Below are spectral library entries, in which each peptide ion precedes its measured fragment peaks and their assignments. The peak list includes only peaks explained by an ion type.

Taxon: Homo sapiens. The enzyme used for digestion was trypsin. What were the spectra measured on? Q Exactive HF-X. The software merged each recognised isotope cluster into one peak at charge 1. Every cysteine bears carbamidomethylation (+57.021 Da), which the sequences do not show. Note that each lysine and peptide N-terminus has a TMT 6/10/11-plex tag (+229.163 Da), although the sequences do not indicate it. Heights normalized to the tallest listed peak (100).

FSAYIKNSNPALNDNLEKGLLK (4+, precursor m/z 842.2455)
mz[120.08] = 5 (immonium F)
mz[136.08] = 6 (immonium Y)
mz[230.17] = 75 (intact tag)
mz[349.24] = 5 (a1)
mz[376.28] = 22 (y1)
mz[377.24] = 9 (b1)
mz[464.27] = 5 (b2)
mz[489.36] = 8 (y2)
mz[535.31] = 6 (b3)
mz[659.47] = 12 (y4)
mz[698.37] = 8 (b4)
mz[811.46] = 6 (b5)
mz[1016.72] = 13 (y5)
mz[1145.77] = 6 (y6)
mz[1168.72] = 9 (b6)
mz[1258.85] = 4 (y7)
mz[1282.76] = 7 (b7)
mz[1341.80] = 4 (a8)
mz[1369.79] = 7 (b8)
mz[1372.90] = 20 (y8)
mz[1455.84] = 6 (a9)
mz[1483.83] = 31 (b9)
mz[1580.89] = 3 (b10)
mz[1601.97] = 4 (y10)
mz[1651.92] = 10 (b11)
mz[1715.05] = 4 (y11)
mz[1765.01] = 4 (b12)
mz[1883.14] = 15 (y13)
mz[2108.12] = 3 (b15)
mz[2764.53] = 3 (b19)
mz[2989.72] = 3 (y21)
mz[3365.97] = 100 (p)
Match confidence: 99%

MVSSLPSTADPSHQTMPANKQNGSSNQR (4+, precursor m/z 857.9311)
mz[110.07] = 53 (immonium H)
mz[141.10] = 17 (int. PA-CO)
mz[157.10] = 7 (int. PS-CO)
mz[167.08] = 9 (int. PS-H2O)
mz[169.10] = 23 (int. PA)
mz[173.09] = 6 (int. TA)
mz[175.12] = 14 (y1)
mz[185.09] = 12 (int. PS)
mz[213.09] = 14 (int. DP)
mz[225.10] = 9 (int. SH)
mz[230.17] = 35 (intact tag)
mz[266.13] = 13 (int. HQ)
mz[304.14] = 7 (int. PSH-H2O)
mz[322.15] = 7 (int. PSH)
mz[333.22] = 6 (a1)
mz[361.21] = 21 (b1)
mz[450.21] = 8 (int. PSHQ)
mz[460.28] = 17 (b2)
mz[472.21] = 19 (int. PSTAD)
mz[547.31] = 15 (b3)
mz[616.33] = 17 (b4-H2O)
mz[634.34] = 57 (b4)
mz[648.31] = 6 (y6)
mz[719.43] = 17 (a5)
mz[729.42] = 19 (b5-H2O)
mz[747.43] = 76 (b5)
mz[1014.01] = 6 (y16²⁺)
mz[1218.63] = 33 (b10)
mz[1361.71] = 9 (y10)
mz[1512.78] = 15 (y12-NH3)
mz[1529.80] = 100 (y12)
mz[1660.84] = 27 (y13)
mz[1743.87] = 7 (y14-H2O)
mz[1761.89] = 56 (y14)
mz[1872.93] = 25 (y15-NH3)
mz[1889.95] = 41 (y15)
mz[2027.01] = 19 (y16)
mz[2096.02] = 7 (y17-H2O)
mz[2114.04] = 12 (y17)
mz[2194.08] = 20 (y18-NH3)
mz[2211.10] = 53 (y18)
mz[2682.29] = 11 (y23)
Match confidence: 99%